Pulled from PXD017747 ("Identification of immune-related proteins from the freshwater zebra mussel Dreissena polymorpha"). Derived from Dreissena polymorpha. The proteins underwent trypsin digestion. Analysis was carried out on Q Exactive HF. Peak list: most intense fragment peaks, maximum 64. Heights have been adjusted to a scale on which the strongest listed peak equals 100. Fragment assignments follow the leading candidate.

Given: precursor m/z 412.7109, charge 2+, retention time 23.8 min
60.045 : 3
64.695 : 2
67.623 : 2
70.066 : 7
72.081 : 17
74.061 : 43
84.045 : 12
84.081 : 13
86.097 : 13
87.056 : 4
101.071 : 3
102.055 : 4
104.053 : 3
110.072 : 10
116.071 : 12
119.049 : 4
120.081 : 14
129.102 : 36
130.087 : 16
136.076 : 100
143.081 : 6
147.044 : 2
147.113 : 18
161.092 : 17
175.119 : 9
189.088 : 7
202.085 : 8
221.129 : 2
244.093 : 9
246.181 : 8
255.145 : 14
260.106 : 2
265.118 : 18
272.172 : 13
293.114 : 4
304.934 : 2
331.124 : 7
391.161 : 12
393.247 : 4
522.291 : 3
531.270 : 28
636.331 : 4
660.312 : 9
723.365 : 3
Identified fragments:
m/z 147.113: y1 +K
m/z 246.181: y2 +V
m/z 393.247: y3 +F
m/z 522.291: y4 +E
m/z 636.331: y5 +N
m/z 723.365: y6 +S
m/z 189.088: b2 +TS
m/z 129.102: y1-H2O
m/z 130.087: y1-NH3
m/z 74.061: a1
m/z 161.092: a2
m/z 331.124: int. SNE
m/z 391.161: int. NEF
m/z 60.045: imm. S
m/z 72.081: imm. V
m/z 84.045: imm. E-H2O
m/z 84.081: imm. K-NH3
m/z 87.056: imm. N
m/z 102.055: imm. E
m/z 120.081: imm. F
Call: TSNEFVK [0.99]
Molecular formula: C36H57N9O13
Theoretical neutral mass: 823.4076 Da
Explained intensity: 46%
Cleavages seen: 6 of 6
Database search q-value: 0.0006
Protein match: Uncharacterized protein (DPMN_063415, A0A9D4HL40)
Location: 129-135
Order not shown by the fragments: none